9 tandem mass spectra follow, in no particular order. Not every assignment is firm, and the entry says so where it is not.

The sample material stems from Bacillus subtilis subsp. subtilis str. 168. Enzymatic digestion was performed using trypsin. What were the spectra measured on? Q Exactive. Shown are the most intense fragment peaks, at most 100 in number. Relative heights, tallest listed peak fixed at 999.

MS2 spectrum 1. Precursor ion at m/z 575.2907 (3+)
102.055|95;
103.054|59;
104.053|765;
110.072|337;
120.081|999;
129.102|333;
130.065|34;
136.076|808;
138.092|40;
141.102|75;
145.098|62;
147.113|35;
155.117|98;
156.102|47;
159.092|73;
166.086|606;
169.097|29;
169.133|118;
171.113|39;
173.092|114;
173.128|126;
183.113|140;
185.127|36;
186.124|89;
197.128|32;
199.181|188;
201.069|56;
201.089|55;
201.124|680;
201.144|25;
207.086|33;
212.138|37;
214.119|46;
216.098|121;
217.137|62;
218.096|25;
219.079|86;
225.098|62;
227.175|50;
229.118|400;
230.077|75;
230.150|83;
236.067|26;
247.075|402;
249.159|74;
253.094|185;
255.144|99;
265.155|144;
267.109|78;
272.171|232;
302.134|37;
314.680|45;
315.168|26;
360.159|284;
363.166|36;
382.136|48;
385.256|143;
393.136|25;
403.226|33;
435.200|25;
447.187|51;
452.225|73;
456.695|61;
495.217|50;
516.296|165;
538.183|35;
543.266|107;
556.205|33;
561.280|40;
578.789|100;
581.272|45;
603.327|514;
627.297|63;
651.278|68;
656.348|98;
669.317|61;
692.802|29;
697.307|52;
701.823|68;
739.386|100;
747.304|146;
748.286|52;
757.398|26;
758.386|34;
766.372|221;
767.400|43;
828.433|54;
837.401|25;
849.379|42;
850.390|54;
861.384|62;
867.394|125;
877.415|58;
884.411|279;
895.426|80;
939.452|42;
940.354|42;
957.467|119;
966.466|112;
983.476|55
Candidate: GGGKGWITAEYSMLPR with an M+1 precursor
Confidence: probable
Could also be: none
Marked peaks: 272.171 is y2 | 385.256 is y3 | 516.296 is y4 | 603.327 is y5 | 895.426 is y7 | 966.466 is y8 | 543.266 is b6 | 656.348 is b7 | 757.398 is b8 | 828.433 is b9 | 957.467 is b10 | 255.144 is y2-NH3 | 877.415 is y7-H2O | 767.400 is y13-H2O²⁺ | 739.386 is b8-H2O | 766.372 is b15-NH3²⁺ | 302.134 is internal TAE | 102.055 is imm E | 104.053 is imm M | 136.076 is imm Y | 159.092 is imm W

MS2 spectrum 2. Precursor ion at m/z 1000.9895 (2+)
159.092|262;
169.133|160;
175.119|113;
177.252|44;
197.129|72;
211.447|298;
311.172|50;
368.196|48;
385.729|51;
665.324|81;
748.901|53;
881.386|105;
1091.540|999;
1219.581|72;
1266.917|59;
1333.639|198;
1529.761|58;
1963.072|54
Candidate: IDWGPVNQPISEE[Methyl]AFER
Confidence: unlikely
Could also be: IDWGPVNQPISEEAFE[Methyl]R (unlikely)
Marked peaks under the best match: 175.119 is y1 | 665.324 is y5 | 881.386 is y7 | 1091.540 is y9 | 1219.581 is y10 | 1333.639 is y11 | 1529.761 is y13 | 169.133 is internal PV-CO | 197.129 is internal PV | 311.172 is internal PVN | 159.092 is imm W

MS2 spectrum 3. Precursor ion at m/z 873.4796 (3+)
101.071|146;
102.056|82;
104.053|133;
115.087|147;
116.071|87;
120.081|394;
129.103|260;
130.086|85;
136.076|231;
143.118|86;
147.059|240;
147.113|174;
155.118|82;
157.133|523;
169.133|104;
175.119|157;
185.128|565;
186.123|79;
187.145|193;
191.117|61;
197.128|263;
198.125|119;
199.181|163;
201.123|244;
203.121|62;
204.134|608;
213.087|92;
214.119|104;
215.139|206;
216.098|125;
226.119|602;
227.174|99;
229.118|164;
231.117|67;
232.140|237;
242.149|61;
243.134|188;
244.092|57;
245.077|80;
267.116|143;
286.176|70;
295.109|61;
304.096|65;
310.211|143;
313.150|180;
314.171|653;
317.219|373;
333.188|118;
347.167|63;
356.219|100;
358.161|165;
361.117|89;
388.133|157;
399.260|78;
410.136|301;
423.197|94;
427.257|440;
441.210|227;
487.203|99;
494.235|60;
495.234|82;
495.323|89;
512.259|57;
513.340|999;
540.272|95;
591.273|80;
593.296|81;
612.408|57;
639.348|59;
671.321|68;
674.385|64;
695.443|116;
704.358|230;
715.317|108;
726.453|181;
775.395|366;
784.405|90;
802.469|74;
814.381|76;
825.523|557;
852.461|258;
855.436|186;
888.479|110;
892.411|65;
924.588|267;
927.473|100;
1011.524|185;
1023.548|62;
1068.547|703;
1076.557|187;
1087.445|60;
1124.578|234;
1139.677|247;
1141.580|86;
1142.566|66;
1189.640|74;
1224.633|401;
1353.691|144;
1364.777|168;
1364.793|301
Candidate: AIEILDEE[Methyl]VDIPQSQVVNVPVIGK
Confidence: likely
Could also be: AIEILDE[Methyl]EVDIPQSQVVNVPVIGK (unlikely)
Marked peaks under the best match: 147.113 is y1 | 204.134 is y2 | 317.219 is y3 | 513.340 is y5 | 612.408 is y6 | 726.453 is y7 | 825.523 is y8 | 924.588 is y9 | 1139.677 is y11 | 1364.793 is y13 | 185.128 is b2 | 314.171 is b3 | 427.257 is b4 | 784.405 is b7 | 927.473 is b8 | 129.103 is y1-H2O | 130.086 is y1-NH3 | 186.123 is y2-H2O | 399.260 is y4-NH3 | 674.385 is y13-NH3²⁺ | 157.133 is a2 | 286.176 is a3 | 310.211 is internal PVI | 313.150 is internal PQS | 356.219 is internal IEI | 358.161 is internal LDE | 388.133 is internal DEE[Methyl] | 441.210 is internal PQSQ | 487.203 is internal DEE[Methyl]V | 639.348 is internal PQSQVV | 101.071 is imm Q | 102.056 is imm E

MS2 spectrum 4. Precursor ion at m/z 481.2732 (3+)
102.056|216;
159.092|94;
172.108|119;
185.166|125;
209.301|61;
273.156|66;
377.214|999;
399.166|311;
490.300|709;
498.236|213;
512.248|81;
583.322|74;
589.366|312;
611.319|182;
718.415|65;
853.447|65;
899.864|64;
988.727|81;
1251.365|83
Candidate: IPWDVLEVISTR[Methyl]
Confidence: probable
Could also be: none
Marked peaks: 377.214 is y3 | 490.300 is y4 | 589.366 is y5 | 718.415 is y6 | 512.248 is b4 | 611.319 is b5 | 853.447 is b7 | 172.108 is y1-NH3 | 273.156 is y2-NH3 | 583.322 is a5 | 399.166 is internal PWD | 498.236 is internal PWDV | 102.056 is imm E | 159.092 is imm W

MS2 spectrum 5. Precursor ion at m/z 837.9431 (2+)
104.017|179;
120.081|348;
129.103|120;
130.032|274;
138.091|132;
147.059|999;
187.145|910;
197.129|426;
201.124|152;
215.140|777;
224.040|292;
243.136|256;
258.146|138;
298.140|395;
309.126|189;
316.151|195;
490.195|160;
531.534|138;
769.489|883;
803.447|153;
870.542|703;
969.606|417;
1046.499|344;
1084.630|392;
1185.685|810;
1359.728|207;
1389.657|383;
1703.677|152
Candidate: DSLC[+71.0371]TDVTPAIILSR
Confidence: probable
Could also be: none
Marked peaks: 769.489 is y7 | 870.542 is y8 | 969.606 is y9 | 1084.630 is y10 | 1185.685 is y11 | 1359.728 is y12 | 316.151 is b3 | 490.195 is b4 | 298.140 is b3-H2O

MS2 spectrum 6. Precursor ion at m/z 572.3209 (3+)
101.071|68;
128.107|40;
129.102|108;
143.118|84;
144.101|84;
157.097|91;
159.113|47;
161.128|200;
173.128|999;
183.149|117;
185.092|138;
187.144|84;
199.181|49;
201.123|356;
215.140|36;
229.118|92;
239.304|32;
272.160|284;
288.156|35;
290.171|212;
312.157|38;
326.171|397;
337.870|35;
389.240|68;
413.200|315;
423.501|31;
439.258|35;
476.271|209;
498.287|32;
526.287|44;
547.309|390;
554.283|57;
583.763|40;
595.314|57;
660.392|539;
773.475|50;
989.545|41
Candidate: TVSPLDIDTIIASVE[Methyl]K
Confidence: possible
Could also be: TVSPLDIDTIIASVEK[Methyl] (possible)
Marked peaks under the best match: 290.171 is y2 | 389.240 is y3 | 476.271 is y4 | 547.309 is y5 | 660.392 is y6 | 773.475 is y7 | 989.545 is y9 | 201.123 is b2 | 288.156 is b3 | 498.287 is b5 | 129.102 is y1-H2O | 272.160 is y2-H2O | 595.314 is b6-H2O | 173.128 is a2 | 157.097 is internal SP-CO | 185.092 is internal SP | 187.144 is internal TI-CO | 215.140 is internal TI | 229.118 is internal LD | 326.171 is internal PLD | 413.200 is internal SPLD | 439.258 is internal PLDI | 554.283 is internal PLDID

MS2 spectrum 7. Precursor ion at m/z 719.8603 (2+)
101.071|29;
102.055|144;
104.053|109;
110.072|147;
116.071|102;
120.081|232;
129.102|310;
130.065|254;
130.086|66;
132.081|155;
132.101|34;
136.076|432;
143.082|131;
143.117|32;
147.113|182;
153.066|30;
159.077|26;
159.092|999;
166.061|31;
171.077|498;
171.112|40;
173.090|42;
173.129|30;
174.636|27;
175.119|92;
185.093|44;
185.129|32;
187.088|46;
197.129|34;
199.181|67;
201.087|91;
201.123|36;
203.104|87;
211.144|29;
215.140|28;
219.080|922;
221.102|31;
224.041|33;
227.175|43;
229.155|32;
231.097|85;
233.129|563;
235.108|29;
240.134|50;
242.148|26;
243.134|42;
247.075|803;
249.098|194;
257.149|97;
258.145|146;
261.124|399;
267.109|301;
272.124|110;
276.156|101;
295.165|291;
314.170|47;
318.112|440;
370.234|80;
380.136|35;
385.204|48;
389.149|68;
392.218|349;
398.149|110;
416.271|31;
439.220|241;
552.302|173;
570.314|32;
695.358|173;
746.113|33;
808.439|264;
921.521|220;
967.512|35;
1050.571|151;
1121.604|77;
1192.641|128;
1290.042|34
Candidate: DMAAEIIE[Methyl]LYEK
Confidence: probable
Could also be: none
Marked peaks: 147.113 is y1 | 276.156 is y2 | 439.220 is y3 | 552.302 is y4 | 695.358 is y5 | 808.439 is y6 | 921.521 is y7 | 1050.571 is y8 | 1121.604 is y9 | 1192.641 is y10 | 247.075 is b2 | 318.112 is b3 | 389.149 is b4 | 129.102 is y1-H2O | 130.086 is y1-NH3 | 258.145 is y2-H2O | 219.080 is a2 | 143.082 is internal AA | 173.090 is internal AE-CO | 199.181 is internal II-CO | 201.087 is internal AE | 215.140 is internal EI-CO | 227.175 is internal II | 229.155 is internal IE[Methyl]-CO | 243.134 is internal EI | 257.149 is internal IE[Methyl] | 272.124 is internal AAE | 314.170 is internal AEI | 370.234 is internal IIE[Methyl] | 102.055 is imm E | 104.053 is imm M | 136.076 is imm Y

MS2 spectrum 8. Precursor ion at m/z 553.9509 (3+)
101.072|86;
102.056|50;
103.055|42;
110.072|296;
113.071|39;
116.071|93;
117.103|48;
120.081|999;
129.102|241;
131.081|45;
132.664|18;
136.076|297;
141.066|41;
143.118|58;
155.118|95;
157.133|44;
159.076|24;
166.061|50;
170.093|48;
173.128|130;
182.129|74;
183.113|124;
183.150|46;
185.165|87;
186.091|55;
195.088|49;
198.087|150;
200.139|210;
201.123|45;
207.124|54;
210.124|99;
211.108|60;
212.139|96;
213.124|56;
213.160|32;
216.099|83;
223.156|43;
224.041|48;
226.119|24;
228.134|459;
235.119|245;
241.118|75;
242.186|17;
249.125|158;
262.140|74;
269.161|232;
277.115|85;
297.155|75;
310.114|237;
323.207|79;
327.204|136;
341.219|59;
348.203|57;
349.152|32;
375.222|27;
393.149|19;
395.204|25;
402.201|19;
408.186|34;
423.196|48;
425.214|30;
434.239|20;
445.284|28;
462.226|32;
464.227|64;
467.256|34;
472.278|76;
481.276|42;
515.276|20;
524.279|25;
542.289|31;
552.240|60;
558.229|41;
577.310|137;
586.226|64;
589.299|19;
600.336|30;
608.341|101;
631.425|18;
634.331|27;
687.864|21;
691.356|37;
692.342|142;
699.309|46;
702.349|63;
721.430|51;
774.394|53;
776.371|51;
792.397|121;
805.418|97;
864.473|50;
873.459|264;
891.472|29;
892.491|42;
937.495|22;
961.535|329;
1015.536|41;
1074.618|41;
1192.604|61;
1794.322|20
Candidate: FEDGHLPE[Methyl]IYNAIK
Confidence: likely
Could also be: none
Marked peaks: 445.284 is y4 | 608.341 is y5 | 721.430 is y6 | 864.473 is y7 | 961.535 is y8 | 481.276 is y8²⁺ | 1074.618 is y9 | 277.115 is b2 | 586.226 is b5 | 699.309 is b6 | 129.102 is y1-H2O | 242.186 is y2-H2O | 249.125 is a2 | 558.229 is a5 | 310.114 is internal DGH | 348.203 is internal HLP | 349.152 is internal YNA | 423.196 is internal DGHL | 702.349 is internal PE[Methyl]IYNA | 102.056 is imm E | 110.072 is imm H | 120.081 is imm F | 136.076 is imm Y

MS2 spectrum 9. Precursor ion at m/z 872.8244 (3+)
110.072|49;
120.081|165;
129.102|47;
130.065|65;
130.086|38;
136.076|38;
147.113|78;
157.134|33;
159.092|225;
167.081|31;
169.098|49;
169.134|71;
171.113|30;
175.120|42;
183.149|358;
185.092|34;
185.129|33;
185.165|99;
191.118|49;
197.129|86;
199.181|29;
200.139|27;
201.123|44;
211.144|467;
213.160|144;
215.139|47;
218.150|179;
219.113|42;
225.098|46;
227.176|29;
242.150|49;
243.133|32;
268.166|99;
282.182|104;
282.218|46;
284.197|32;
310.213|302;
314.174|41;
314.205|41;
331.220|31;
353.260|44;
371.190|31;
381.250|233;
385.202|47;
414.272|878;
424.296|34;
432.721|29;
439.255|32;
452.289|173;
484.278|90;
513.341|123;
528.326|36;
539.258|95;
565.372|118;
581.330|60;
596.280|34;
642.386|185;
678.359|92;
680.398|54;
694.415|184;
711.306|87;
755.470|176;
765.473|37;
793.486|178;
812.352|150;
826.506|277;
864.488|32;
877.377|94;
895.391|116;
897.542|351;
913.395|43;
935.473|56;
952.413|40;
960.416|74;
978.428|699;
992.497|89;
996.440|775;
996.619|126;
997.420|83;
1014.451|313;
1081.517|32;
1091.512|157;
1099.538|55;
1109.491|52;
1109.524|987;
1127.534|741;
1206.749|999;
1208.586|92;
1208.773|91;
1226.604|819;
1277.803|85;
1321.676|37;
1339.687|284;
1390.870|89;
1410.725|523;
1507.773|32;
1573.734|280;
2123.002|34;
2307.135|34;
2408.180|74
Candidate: unassigned